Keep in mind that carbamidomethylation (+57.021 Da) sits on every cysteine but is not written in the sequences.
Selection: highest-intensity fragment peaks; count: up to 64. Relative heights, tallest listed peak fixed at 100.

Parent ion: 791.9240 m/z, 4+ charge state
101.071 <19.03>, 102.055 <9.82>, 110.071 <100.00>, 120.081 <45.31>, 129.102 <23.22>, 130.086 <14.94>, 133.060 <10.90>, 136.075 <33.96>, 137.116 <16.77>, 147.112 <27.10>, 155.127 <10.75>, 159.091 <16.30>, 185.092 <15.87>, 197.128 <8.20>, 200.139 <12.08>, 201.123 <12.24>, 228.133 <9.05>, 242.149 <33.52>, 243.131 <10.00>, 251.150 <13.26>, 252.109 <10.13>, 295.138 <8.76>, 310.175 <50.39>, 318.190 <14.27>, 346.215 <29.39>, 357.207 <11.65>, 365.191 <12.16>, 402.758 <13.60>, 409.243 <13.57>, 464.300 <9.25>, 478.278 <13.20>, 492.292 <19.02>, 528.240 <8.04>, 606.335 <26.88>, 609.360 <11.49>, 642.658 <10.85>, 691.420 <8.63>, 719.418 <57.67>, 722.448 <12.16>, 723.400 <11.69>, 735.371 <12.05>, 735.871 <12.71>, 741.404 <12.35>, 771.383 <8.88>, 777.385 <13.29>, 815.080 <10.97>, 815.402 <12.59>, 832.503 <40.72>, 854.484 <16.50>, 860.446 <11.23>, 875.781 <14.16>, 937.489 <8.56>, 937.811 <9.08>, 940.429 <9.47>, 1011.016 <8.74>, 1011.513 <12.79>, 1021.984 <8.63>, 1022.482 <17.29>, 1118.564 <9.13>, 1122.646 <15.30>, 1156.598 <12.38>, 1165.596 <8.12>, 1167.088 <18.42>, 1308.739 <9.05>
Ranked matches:
* AGLLHNILPSQSTDLHHSVGTELLSLVYK + a sodium ion in place of a proton (+21.982 Da) (site open) | 0.90
Ions assigned:
101.071: a2
102.055: immonium E
110.071: immonium H
129.102: y1-H2O
130.086: y1-NH3
136.075: immonium Y
147.112: y1
185.092: int PS
200.139: int NI-CO
201.123: int LS
228.133: int NI
242.149: b3
243.131: int EL
251.150: int LH
252.109: int HN
310.175: y2
365.191: int LHN
409.243: y3
464.300: a5
478.278: int LLHN
492.292: b5
606.335: b6
609.360: y5
691.420: a7
719.418: b7
722.448: y6
723.400: y13++
735.371: b14++
735.871: b14++ iso1
777.385: b22+++
815.080: b23+++
832.503: b8
860.446: b16++
937.489: y25+++
1011.016: y18++
1011.513: y18++ iso1
1118.564: y20++
1122.646: y10
1167.088: y21++
1308.739: y12

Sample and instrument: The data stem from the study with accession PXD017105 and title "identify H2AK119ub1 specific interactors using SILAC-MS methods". Organism: Homo sapiens. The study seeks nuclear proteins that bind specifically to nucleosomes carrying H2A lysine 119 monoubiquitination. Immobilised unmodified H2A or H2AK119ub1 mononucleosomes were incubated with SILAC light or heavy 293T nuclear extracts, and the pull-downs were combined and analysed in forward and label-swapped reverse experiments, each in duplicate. Experimental condition: strain: HEK293T; material: nuclear extract pull-down; extract: mononucleosome pull-down, in-gel digest; bait: H2AK119ub1 mononucleosome and unmodified H2A mononucleosome mixed. Digestion was done with trypsin. Instrument and fragmentation method: Q Exactive, HCD.